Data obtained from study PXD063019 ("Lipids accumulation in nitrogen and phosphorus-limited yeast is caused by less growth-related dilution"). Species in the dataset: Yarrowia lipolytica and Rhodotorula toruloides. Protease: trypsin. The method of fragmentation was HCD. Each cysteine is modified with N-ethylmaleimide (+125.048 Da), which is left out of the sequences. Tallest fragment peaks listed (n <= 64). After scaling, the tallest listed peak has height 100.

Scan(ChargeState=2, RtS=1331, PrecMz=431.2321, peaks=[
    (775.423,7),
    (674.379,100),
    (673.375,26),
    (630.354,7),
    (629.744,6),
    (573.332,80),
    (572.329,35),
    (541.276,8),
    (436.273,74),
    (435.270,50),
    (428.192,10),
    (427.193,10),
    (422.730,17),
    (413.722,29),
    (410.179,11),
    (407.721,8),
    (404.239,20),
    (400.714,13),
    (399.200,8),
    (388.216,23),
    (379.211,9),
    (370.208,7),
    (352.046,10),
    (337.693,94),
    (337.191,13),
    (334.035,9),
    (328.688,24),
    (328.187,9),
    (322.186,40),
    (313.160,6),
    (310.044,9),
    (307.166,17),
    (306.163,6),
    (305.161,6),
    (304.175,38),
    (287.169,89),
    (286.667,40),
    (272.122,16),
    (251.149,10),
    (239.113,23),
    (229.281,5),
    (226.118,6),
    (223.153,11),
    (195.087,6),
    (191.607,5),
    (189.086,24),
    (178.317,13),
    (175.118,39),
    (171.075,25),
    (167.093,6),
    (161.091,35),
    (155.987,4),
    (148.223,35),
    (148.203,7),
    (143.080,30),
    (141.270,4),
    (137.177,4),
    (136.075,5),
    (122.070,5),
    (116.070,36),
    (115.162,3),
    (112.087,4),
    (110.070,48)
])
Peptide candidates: {"STTHIFR": 0.95}
Mods: none; Error: -0.9 ppm; Share of listed intensity explained: 34%; Backbone bonds with an ion: 5 of 6; Precursor neutral mass: 860.450 Da; Order taken from the database: S1-T2
Peak labels: imm. H = 110.070 | imm. R-NH3 = 112.087 | a(2) = 161.091 | b(2)-H2O = 171.075 | y(1) = 175.118 | b(2) = 189.086 | b(3)-H2O = 272.122 | y(4)^2 = 286.667 | y(2)-H2O = 304.175 | y(2)-NH3 = 305.161 | y(2) = 322.186 | y(5)-H2O^2 = 328.187 | y(5)^2 = 337.191 | a(4) = 399.200 | b(4) = 427.193 | y(3) = 435.270 | y(4) = 572.329 | y(5) = 673.375